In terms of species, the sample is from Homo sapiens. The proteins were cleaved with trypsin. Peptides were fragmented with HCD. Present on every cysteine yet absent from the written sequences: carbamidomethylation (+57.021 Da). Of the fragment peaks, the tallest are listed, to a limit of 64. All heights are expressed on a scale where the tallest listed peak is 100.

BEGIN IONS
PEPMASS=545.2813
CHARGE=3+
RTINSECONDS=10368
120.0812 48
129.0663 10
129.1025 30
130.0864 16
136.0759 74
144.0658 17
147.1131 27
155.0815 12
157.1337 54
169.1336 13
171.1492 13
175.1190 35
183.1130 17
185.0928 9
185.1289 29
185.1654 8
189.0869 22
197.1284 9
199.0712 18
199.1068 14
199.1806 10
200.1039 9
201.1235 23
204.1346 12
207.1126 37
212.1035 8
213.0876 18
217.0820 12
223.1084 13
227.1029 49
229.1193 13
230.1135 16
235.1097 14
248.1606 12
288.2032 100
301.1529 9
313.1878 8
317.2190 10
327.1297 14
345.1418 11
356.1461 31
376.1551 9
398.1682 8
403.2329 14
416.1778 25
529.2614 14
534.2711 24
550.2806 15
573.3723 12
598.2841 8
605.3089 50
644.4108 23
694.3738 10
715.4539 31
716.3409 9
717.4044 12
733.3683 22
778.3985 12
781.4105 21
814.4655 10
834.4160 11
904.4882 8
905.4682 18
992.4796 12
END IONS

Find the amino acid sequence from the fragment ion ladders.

The precursor is at m/z 545.2813, its charge is 3+, and its neutral mass is 1632.822 Da.

y ions in order from the C-terminus, measured from water plus a proton (19.018):
y1 175.1190: +156.1012 = R
y2 288.2032: +113.0842 = L/I
y3 403.2329: +115.0297 = D
y4 534.2711: +131.0382 = M
y5 605.3089: +71.0378 = A
y6 733.3683: +128.0594 = Q
y7 834.4160: +101.0477 = T
y9 992.4796: +158.0636 = a gap (could be A + S, or G + T, in either order)
Whole peptide (MH+) minus the last y ion: 641.35 = a gap, not read here

b series read N-terminus first; origin at a proton (1.007):
b2 217.0820: +216.0747 = a gap (could be D + T, or E + S, in either order)
b3 345.1418: +128.0598 = Q
b4 416.1778: +71.0360 = A
b5 529.2614: +113.0836 = L/I

Given the precursor mass, the b ion at 529.2614 and the y ion at 992.4796 break bonds that are 113.10 apart: L/I

Sequence with mass gaps: {216.0747}QALL{158.0636}TQAMDLR. Leu and Ile weigh the same, so both are written L.

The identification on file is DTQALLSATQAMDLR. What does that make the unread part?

The gap of 216.0747 is DT, calculated 216.075.
The gap of 158.0636 is SA, calculated 158.069.
Whole peptide: calculated 1632.814 Da, measured 1632.822.

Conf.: very high, 99%
Fragment matches:
175.1190 → y1
189.0869 → a2
199.0712 → b2-H2O
217.0820 → b2
288.2032 → y2
301.1529 → internal-TQA
313.1878 → internal-QAL
327.1297 → b3-H2O
345.1418 → b3
398.1682 → b4-H2O
403.2329 → y3
416.1778 → b4
529.2614 → b5
534.2711 → y4
605.3089 → y5
716.3409 → y6-NH3
733.3683 → y6
834.4160 → y7
992.4796 → y9